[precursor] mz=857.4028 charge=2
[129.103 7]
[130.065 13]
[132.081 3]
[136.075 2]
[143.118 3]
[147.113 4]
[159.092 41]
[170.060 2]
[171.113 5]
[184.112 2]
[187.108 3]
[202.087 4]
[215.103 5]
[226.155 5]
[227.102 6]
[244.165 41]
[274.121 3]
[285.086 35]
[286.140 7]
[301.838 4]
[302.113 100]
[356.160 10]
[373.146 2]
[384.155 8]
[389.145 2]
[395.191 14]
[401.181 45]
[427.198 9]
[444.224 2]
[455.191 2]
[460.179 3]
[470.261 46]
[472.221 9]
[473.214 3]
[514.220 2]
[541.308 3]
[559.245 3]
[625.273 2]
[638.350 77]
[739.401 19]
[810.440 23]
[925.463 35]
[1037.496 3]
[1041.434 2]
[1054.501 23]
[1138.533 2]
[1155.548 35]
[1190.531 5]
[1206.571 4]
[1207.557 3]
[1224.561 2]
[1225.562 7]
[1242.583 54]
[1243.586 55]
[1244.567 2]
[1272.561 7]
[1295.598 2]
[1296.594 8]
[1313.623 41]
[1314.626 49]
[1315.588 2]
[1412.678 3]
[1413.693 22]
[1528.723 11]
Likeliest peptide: WDVASTEDATPAPEPK
Certainty: near certain
Mods: none
Explained intensity: 83%
Cleavages seen: 13 of 15
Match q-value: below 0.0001
Protein match: TOG domain-containing protein (SMACR_00424, A0A8S8ZUL2)
Order not shown by the fragments: W1-D2, P13-E14
Ions assigned: 302.113 b2, 638.350 y6, 1243.586 y12+i, 1242.583 y12, 1314.626 y13+i, 470.261 y4, 401.181 b3, 159.092 Imm-W, 244.165 y2, 1313.623 y13, 1155.548 y11, 925.463 y9, 1054.501 y10, 810.440 y8, 739.401 y7, 395.191 internal PAPE, 472.221 b4, 1296.594 y13-NH3, 129.103 y1-H2O, 286.140 internal DVA, 1225.562 y12-NH3, 227.102 internal PE, 171.113 internal VA, 226.155 y2-H2O, 215.103 internal DV, 147.113 y1, 1412.678 y14, 187.108 internal DV-CO, 274.121 a2, 1037.496 y10-NH3, 559.245 b5, 143.118 internal VA-CO, 541.308 y5, 1224.561 y12-H2O, 1138.533 y11-NH3, 1244.567 b12, 444.224 a4, 1295.598 y13-H2O

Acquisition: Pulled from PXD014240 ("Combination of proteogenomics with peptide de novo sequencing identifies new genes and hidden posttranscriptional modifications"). Sample from Sordaria macrospora. Sample conditions: strain: R19027 (wild type); genotype: wild type; genome: PRJNA391581; material: mycelium; time: 7 days; medium: BMM liquid medium; method: trypsin digestion, pH 8. The digestion used trypsin.